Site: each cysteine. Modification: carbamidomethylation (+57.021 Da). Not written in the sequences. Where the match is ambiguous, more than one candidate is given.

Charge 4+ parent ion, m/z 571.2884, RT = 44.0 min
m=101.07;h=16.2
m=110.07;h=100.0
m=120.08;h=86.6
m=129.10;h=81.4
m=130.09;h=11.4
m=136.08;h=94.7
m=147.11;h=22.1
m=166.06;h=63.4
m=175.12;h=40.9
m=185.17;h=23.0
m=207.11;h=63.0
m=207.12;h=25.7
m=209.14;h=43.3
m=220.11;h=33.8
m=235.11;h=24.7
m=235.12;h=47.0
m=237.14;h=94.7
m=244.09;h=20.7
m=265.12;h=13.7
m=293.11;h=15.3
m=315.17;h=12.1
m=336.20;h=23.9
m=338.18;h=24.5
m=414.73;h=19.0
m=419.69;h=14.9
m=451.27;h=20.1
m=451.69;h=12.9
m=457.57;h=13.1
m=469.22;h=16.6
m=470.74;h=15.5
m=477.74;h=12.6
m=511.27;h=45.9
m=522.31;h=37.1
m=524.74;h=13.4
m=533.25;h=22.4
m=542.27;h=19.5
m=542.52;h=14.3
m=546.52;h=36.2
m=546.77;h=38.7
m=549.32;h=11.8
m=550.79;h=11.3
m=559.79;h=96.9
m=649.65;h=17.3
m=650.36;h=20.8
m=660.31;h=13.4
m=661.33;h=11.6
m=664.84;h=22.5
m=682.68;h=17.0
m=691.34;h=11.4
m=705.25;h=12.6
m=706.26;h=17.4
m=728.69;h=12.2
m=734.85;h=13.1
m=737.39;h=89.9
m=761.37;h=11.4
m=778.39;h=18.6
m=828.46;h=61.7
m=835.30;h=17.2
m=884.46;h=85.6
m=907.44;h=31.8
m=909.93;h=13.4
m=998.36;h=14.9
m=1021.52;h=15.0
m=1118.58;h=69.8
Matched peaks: 175.12 is y1+; 338.18 is y2+; 451.27 is y3+; 522.31 is y4+; 650.36 is y5+; 737.39 is y6+; 884.46 is y7+; 1021.52 is y8+; 511.27 is y8++; 1118.58 is y9+; 559.79 is y9++; 909.93 is y15++; 649.65 is y16+++; 682.68 is y17+++; 546.52 is y18++++; 237.14 is b2+; 336.20 is b3+; 469.22 is b8++; 533.25 is b9++; 550.79 is y9-H2O++; 664.84 is y11-NH3++; 691.34 is b6-NH3+; 524.74 is b9-NH3++; 907.44 is b16-H2O++; 209.14 is a2+; 207.11 is int FS-CO; 207.12 is int PH-CO; 235.11 is int FS; 235.12 is int PH; 244.09 is int EN; 101.07 is immonium Q; 110.07 is immonium H; 120.08 is immonium F; 136.08 is immonium Y; 546.77 is y18++++ 13C
Rank 1: VHVKDENDQVPHFSQAIYR (0.99)
PTMs: none; Molecular formula: C101H152N30O31; Theoretical neutral mass: 2281.1240 Da; Protein: Cadherin-16 (CDH16, O75309); Position in protein: 114-132; Residues whose order the peaks leave open: D5-D8

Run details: The sample analysed here came from Homo sapiens. The sample: material: kidney tissue; method: LC-MS/MS, Q Exactive HF. Fragmentation by HCD.